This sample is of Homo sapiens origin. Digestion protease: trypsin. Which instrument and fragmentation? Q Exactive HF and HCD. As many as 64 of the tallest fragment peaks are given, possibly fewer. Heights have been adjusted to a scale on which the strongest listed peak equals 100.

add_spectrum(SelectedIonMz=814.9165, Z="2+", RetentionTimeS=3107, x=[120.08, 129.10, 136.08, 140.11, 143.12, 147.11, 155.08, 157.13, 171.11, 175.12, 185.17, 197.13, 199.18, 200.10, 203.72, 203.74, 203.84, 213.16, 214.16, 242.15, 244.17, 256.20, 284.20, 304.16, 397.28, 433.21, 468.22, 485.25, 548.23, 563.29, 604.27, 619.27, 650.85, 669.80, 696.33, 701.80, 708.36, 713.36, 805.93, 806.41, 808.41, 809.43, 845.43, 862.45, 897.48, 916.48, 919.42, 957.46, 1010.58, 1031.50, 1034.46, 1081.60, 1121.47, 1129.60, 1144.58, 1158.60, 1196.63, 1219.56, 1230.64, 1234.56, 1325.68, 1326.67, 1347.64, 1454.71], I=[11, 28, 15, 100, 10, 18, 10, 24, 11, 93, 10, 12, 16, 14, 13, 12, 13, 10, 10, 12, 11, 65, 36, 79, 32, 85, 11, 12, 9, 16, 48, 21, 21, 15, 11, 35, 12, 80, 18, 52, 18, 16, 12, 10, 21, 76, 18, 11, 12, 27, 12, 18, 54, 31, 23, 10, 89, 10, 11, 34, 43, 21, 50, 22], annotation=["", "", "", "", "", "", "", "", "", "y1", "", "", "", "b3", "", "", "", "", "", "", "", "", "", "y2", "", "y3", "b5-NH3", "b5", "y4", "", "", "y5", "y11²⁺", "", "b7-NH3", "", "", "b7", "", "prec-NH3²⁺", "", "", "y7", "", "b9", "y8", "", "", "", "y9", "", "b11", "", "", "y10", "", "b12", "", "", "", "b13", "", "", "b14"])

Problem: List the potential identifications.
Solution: AGAERLDALLADEER
Reliability: 99%

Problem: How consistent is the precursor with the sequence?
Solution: Expected m/z 814.9156; deviation +1.2 ppm.

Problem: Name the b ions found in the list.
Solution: b3, b5, b7, b9, b11, b12, b13 and b14.